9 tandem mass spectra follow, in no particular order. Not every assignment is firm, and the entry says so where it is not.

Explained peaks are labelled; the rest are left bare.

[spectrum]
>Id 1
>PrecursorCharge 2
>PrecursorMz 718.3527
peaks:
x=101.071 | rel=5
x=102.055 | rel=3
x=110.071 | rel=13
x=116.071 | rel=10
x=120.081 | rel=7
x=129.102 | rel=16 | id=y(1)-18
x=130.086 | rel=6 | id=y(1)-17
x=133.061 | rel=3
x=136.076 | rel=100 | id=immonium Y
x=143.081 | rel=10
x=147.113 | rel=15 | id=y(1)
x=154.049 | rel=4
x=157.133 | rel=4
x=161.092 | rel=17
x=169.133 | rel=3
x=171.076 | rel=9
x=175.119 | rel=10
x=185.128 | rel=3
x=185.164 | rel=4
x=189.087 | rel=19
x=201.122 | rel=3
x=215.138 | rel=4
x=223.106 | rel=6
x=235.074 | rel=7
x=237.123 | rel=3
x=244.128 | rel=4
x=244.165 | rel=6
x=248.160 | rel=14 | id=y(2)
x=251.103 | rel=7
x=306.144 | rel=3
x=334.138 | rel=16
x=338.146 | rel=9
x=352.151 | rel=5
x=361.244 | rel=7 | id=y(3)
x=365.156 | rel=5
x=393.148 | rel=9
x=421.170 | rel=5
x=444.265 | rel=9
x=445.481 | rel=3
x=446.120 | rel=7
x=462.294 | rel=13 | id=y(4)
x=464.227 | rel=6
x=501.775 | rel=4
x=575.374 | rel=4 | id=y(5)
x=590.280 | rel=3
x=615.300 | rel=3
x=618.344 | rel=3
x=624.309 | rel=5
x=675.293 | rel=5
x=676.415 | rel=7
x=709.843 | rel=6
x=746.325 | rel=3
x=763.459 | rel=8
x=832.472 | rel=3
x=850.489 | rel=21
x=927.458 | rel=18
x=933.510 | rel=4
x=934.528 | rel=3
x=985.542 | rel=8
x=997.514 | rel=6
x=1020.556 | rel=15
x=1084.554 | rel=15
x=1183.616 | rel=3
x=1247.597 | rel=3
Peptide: Y[Phospho]MGRC[Carbamidomethyl]ILTLTK, 0.80; else YMGRC[Carbamidomethyl]ILT[Phospho]LTK, 0.15

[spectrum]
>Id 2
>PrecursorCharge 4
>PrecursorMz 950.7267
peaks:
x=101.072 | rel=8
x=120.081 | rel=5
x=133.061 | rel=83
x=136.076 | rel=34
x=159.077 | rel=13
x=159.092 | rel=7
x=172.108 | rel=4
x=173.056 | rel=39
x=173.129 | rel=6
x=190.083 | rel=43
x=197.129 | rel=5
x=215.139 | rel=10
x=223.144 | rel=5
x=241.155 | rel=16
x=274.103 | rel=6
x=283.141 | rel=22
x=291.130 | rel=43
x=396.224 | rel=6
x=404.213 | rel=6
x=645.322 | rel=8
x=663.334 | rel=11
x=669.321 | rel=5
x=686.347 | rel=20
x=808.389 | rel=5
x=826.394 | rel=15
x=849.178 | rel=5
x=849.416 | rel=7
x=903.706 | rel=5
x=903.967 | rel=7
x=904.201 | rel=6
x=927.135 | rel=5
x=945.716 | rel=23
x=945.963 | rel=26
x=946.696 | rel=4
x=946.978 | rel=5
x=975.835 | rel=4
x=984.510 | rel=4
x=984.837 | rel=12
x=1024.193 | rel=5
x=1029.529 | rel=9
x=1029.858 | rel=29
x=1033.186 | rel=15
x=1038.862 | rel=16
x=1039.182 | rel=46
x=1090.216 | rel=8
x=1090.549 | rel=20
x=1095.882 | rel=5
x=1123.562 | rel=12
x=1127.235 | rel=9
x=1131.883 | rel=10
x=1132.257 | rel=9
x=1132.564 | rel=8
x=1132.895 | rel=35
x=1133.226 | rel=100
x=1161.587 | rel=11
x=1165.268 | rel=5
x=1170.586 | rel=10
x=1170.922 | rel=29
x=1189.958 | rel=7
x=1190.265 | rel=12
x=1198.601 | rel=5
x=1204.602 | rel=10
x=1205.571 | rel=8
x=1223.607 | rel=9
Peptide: none found

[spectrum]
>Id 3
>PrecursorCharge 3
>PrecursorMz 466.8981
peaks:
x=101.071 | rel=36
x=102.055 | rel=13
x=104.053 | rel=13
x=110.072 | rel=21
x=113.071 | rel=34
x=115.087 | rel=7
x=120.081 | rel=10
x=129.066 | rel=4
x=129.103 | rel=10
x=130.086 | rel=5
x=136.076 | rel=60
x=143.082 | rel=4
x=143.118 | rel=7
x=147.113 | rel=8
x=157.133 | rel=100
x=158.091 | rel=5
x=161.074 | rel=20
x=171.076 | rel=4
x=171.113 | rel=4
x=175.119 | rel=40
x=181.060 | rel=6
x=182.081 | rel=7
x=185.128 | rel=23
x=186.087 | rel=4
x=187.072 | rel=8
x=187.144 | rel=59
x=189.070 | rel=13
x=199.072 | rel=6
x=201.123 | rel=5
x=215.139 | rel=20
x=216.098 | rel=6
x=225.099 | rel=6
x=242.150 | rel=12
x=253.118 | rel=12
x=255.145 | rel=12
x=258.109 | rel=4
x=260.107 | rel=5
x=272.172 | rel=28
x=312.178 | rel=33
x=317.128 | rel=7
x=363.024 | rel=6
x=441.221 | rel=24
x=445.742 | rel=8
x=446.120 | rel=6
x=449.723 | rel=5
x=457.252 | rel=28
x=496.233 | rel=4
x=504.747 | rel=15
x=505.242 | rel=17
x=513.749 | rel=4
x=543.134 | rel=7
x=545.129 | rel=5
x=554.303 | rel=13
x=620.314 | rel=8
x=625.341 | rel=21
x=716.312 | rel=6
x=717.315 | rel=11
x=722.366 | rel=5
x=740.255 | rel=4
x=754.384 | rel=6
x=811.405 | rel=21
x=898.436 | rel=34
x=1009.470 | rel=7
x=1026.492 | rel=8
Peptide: no reliable match

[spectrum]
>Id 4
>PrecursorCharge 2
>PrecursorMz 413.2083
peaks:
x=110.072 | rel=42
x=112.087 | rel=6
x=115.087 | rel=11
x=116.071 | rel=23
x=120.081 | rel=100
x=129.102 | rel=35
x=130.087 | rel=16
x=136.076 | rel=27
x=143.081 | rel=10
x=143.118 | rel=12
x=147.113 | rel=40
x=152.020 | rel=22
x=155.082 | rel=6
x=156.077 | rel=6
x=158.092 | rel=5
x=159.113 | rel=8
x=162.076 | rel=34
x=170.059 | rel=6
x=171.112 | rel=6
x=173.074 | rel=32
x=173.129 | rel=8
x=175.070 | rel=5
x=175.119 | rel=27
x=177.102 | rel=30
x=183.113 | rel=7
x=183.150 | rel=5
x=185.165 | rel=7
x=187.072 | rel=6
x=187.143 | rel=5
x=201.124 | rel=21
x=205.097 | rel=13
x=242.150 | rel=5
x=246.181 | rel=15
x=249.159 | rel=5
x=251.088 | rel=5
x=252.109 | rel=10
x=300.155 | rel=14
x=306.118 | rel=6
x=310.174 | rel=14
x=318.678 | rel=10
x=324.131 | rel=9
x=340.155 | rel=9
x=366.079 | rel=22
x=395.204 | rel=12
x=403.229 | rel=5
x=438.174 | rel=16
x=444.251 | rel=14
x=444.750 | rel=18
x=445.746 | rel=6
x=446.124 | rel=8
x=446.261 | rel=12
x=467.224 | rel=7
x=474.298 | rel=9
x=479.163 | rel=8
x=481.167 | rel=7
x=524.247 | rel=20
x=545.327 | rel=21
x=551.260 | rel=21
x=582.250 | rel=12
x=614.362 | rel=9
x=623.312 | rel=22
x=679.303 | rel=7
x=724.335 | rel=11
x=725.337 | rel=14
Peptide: unknown

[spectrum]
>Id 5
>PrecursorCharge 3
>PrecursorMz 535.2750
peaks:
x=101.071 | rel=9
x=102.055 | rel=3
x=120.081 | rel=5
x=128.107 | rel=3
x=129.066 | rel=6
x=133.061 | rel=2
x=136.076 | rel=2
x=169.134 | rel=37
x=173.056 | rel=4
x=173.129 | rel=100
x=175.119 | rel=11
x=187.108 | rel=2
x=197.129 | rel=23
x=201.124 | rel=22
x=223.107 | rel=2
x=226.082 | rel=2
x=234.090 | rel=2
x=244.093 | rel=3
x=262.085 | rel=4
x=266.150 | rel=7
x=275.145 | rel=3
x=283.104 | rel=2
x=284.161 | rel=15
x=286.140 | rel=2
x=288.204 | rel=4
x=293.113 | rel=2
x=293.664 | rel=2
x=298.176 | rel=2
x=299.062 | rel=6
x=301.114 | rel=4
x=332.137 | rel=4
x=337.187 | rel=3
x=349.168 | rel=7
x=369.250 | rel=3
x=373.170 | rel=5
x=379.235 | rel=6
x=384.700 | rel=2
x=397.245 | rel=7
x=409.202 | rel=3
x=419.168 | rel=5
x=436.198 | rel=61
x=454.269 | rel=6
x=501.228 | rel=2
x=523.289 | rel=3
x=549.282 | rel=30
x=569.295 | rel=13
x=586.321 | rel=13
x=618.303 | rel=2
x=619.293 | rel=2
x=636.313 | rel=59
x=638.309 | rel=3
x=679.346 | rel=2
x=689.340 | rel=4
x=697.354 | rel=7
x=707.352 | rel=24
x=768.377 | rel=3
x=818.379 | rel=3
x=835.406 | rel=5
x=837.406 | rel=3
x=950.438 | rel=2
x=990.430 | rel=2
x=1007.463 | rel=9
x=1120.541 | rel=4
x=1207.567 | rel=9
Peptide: no reliable match

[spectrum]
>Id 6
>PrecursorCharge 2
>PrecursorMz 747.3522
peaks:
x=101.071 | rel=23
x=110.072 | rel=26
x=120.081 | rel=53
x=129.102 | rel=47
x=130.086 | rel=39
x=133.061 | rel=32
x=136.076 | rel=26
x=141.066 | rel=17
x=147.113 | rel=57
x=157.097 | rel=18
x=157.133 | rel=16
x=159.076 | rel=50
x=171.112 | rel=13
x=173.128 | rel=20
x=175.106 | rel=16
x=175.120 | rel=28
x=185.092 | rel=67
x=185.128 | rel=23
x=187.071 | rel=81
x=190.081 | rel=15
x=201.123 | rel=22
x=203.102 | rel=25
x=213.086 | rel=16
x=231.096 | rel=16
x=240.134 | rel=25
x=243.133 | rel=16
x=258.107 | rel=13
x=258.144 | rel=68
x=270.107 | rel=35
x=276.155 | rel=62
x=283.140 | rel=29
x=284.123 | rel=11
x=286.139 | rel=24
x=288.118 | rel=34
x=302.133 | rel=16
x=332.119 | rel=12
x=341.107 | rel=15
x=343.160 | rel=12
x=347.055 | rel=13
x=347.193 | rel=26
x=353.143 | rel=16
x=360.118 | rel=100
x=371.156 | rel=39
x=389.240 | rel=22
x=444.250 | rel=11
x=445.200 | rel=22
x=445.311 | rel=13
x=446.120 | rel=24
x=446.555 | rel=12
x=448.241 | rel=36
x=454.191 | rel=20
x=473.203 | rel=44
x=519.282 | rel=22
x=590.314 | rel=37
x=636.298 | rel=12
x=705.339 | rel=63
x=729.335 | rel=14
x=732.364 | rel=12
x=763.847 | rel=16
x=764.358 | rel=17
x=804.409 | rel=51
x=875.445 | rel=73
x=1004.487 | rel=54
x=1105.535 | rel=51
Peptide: not identified

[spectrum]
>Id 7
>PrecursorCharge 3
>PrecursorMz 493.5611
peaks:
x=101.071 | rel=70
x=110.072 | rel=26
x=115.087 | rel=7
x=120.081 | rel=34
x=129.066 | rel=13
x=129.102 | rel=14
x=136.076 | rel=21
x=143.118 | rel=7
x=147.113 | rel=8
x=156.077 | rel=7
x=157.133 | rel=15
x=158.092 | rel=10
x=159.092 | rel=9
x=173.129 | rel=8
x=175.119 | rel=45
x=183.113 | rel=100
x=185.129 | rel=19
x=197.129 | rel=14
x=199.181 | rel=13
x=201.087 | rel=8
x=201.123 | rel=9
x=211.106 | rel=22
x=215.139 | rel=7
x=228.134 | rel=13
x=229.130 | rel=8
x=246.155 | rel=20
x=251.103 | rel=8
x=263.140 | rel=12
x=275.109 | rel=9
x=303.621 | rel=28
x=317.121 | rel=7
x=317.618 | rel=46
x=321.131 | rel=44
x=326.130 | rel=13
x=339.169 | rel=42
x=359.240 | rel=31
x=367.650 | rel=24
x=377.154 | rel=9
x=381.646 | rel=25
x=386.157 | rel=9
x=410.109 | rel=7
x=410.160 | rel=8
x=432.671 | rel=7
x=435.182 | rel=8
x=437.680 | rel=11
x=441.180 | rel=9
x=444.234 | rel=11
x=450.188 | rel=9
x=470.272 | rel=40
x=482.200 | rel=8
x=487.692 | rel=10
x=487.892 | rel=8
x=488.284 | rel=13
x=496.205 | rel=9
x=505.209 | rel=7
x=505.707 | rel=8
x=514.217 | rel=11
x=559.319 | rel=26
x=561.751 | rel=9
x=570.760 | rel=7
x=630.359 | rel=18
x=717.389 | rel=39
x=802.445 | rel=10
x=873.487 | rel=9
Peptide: no confident match

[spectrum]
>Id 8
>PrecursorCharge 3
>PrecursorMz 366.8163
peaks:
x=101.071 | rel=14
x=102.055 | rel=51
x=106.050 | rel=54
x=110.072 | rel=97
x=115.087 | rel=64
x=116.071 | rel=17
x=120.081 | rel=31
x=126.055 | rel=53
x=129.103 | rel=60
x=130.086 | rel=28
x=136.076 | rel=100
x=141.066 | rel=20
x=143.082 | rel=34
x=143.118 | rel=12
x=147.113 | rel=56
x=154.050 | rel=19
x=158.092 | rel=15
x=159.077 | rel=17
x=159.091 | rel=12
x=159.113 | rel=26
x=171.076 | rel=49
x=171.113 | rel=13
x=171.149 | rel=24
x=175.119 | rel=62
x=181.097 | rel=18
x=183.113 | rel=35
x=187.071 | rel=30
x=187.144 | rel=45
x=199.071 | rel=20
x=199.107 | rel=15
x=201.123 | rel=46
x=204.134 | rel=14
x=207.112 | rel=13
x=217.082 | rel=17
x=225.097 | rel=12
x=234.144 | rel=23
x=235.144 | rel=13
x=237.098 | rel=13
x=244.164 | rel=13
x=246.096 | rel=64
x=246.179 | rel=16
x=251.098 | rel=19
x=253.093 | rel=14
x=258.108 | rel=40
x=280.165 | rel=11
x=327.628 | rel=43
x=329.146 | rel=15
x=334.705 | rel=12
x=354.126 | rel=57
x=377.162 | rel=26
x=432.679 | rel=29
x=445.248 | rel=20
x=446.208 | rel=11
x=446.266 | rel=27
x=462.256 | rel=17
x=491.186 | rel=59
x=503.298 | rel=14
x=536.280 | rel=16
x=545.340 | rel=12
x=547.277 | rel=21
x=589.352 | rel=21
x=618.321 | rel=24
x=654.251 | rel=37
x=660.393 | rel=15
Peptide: unidentified

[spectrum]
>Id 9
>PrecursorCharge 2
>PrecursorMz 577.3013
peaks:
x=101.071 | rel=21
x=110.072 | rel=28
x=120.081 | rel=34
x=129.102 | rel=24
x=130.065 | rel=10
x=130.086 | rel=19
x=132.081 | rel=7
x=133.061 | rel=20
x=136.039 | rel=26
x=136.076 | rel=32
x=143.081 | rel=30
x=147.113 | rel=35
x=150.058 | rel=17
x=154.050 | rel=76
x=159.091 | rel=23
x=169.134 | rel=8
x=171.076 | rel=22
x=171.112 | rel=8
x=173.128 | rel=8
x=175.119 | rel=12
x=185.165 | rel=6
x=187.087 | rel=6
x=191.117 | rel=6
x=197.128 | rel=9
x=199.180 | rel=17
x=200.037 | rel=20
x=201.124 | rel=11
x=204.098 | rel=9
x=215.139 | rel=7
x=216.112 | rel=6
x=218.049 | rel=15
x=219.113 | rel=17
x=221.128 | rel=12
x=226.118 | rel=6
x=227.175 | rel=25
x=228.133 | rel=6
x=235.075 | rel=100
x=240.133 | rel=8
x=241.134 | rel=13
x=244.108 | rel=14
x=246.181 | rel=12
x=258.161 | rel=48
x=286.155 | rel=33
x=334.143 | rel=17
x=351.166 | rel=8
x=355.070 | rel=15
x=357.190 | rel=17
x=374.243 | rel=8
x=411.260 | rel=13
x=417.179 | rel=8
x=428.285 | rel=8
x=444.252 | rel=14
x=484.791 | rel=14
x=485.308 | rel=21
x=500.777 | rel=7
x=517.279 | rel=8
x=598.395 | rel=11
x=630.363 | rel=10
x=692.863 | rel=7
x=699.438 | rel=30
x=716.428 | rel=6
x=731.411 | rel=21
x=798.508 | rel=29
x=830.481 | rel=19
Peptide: no reliable match

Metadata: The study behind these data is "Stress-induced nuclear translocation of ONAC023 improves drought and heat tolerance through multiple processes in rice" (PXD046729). The sample originates from Oryza sativa. The study asks how the rice NAC transcription factor ONAC023 is moved into the nucleus under drought and heat stress. Anti-FLAG immunoprecipitation followed by mass spectrometry was done on seedlings of a line overexpressing FLAG-tagged ONAC023 and on wild-type seedlings, after drought or heat stress, in two repeats, to find interacting proteins. Measurements were performed with LTQ Orbitrap Velos as the instrument.